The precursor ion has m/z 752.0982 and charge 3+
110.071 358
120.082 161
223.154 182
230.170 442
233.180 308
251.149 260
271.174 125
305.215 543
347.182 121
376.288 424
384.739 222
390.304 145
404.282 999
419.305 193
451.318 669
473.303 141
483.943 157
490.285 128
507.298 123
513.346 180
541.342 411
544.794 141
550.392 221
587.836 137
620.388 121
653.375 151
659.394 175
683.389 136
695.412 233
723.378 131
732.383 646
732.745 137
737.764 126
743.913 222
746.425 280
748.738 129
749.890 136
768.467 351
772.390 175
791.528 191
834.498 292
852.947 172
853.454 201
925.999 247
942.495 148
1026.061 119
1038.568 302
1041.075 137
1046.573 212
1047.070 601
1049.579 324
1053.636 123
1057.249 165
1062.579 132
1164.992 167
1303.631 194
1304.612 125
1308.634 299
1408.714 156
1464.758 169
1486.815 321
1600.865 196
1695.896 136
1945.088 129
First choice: unknown
Precursor neutral mass: 2253.273 Da

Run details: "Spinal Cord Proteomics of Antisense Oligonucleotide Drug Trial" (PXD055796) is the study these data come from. Organism(s): Homo sapiens. Recorded for this sample: run type: fraction series; material: spinal cord tissue; extract: high-pH reversed-phase peptide fraction; fraction: 28. The proteins underwent trypsin digestion. These are HCD spectra acquired on Orbitrap Astral.